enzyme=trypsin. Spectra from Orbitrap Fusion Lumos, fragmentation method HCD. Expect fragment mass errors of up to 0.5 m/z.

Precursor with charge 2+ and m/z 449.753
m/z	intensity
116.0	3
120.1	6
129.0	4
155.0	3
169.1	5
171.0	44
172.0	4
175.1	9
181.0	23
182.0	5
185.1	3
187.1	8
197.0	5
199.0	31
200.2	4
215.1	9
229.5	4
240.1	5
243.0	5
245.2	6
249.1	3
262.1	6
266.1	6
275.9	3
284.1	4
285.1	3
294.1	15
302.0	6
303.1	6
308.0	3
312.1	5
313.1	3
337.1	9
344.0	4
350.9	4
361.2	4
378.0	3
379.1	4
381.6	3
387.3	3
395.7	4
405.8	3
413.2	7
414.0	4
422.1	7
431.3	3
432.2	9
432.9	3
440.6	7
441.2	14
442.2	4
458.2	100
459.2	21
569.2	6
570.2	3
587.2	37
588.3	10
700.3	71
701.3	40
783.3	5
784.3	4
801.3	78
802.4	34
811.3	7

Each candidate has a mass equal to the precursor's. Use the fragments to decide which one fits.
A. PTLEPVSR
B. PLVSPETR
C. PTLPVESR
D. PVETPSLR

Answer: A

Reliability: 99%
Assignments:
458.2	y4
801.3	y7
700.3	y6
171.0	a2
701.3	y6 isotope
587.2	y5
802.4	y7 isotope
199.0	b2
181.0	b2-H2O
459.2	y4 isotope
294.1	b3-H2O
588.3	y5 isotope
175.1	y1
413.2	a4
569.2	y5-H2O
262.1	y2
783.3	y7-H2O
312.1	b3
284.1	a3
361.2	y3